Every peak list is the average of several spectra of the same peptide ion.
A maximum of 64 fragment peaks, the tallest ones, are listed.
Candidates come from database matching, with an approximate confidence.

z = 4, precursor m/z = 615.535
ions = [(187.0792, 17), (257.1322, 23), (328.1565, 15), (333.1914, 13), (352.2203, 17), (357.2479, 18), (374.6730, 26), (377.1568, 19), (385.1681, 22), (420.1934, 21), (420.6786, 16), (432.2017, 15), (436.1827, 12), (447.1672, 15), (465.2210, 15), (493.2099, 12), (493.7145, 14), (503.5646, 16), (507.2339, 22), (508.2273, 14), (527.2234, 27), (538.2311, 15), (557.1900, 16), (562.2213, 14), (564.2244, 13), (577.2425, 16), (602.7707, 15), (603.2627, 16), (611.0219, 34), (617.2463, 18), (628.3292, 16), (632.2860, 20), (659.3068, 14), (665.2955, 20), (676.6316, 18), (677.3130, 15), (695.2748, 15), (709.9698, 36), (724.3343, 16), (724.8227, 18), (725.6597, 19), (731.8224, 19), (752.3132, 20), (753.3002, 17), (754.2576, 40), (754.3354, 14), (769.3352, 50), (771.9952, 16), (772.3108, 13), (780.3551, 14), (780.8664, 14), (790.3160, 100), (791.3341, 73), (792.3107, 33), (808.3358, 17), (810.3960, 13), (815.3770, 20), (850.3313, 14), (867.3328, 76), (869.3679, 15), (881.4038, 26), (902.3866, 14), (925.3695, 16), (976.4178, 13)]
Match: FHFHEAMLEIHDHMHDVWK
Certainty: 99%
Molecular formula: C113H155N31O28S2
Theoretical neutral mass: 2458.1099 Da
Share of listed intensity explained: 26%
Bonds covered: 12 of 18
Stretches of unproven order: F1-H2, H4-E5, H11-D12, M14-D16, W18-K19
Peak labels:
a2+ 257.1322
y2+ 333.1914
b6++ 385.1681
b3+ 432.2017
b8++ 507.2339
internal HDVW 538.2311
y9++ 602.7707
y9++ iso1 603.2627
p-H2O++++ 611.0219
y10++ 659.3068
b16+++ 676.6316
y17+++ 725.6597
b12++ 754.3354
b6+ 769.3352
y12++ 780.3551
y12++ iso1 780.8664
y6+ 815.3770
y14++ 881.4038

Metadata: Sampled organism(s): Zea mays. Fragmentation | CID.